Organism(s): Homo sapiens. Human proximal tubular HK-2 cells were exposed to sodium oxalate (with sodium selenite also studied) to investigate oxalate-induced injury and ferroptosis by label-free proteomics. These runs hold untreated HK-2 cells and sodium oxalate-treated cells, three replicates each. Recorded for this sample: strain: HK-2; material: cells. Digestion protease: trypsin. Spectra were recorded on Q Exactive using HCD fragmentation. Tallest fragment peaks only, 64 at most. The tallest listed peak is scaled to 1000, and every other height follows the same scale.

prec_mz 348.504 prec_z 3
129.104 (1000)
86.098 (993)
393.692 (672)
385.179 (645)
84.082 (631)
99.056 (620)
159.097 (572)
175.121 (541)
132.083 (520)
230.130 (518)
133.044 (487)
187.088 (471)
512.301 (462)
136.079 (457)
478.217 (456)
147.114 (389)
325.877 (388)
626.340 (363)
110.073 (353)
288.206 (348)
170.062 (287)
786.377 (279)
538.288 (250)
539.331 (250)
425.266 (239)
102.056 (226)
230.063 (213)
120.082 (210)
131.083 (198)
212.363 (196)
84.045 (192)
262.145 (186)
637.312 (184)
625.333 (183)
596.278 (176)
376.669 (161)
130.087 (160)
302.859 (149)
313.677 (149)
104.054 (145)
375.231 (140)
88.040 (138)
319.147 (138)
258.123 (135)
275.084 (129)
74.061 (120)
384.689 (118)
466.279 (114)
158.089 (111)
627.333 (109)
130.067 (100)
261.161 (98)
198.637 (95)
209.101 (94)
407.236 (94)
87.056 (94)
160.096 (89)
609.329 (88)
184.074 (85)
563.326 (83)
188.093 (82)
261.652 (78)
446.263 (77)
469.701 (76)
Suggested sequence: AWC(cam)NSHLR
Match confidence: very strong, 99%
Modifications: carbamidomethylation on C3
Calculated monoisotopic mass: 1042.4767 Da
Share of listed intensity explained: 39%
Bond coverage: 6 of 7
Precursor neutral mass: 1042.490 Da
Cleavage: one end was not made by the enzyme
Fragment annotation:
- immonium L/I, 86.098
- immonium N, 87.056
- immonium H, 110.073
- immonium C(cam), 133.044
- y1, 175.121
- a2, 230.130
- b2, 258.123
- y2, 288.206
- y5²⁺, 313.677
- y6-H2O²⁺, 384.689
- y6-NH3²⁺, 385.179
- y6²⁺, 393.692
- y3, 425.266
- y7-NH3²⁺, 478.217
- y4, 512.301
- y5, 626.340
- y6, 786.377